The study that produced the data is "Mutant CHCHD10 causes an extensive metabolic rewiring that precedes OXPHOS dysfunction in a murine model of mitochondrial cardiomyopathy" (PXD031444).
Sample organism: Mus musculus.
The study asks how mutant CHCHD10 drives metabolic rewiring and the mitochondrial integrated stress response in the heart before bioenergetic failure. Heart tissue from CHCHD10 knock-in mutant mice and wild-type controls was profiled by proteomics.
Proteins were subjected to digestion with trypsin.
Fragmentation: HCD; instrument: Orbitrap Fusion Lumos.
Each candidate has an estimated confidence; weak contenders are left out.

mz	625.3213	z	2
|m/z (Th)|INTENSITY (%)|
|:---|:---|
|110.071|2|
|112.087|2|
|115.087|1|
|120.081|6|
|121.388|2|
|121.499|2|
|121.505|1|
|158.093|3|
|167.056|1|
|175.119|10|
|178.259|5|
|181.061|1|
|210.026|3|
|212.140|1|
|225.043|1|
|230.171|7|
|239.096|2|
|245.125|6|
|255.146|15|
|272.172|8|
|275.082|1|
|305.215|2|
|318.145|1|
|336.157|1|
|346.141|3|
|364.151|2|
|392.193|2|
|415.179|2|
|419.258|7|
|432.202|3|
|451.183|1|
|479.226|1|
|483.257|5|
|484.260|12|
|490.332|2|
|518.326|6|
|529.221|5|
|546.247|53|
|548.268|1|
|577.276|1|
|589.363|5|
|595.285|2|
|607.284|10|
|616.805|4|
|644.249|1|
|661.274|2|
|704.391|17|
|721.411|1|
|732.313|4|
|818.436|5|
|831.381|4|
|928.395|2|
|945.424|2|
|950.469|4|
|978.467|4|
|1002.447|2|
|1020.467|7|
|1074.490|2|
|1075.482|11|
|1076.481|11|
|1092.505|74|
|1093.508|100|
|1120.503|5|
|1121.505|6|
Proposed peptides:
1. (tmtpro)-NVADNC(cam)PR, probability 0.99
Modifications: a TMTpro tag on the N-terminus and carbamidomethylation on C6 | Monoisotopic mass: 1248.6206 Da | Share of listed intensity explained: 35% | Bond coverage: 7 of 7 | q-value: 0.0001 | Neutral mass: 1248.628 Da | Order taken from the database: none
Marked peaks:
- y_4+, 546.25
- b_4+, 704.39
- y_2-NH3+, 255.15
- y_1+, 175.12
- y_2+, 272.17
- b_1+, 419.26
- b_2+, 518.33
- b_3+, 589.36
- b_5+, 818.44
- y_4-NH3+, 529.22
- parent-NH3++, 616.81
- b_6+, 978.47
- y_6+, 732.31
- y_7+, 831.38
- a_6+, 950.47
- y_3+, 432.20
- y_1-NH3+, 158.09
- imm. R-NH3, 112.09
- y_5+, 661.27
- y_3-NH3+, 415.18
- a_2+, 490.33
- cleaved tag, 305.22
- y_5-NH3+, 644.25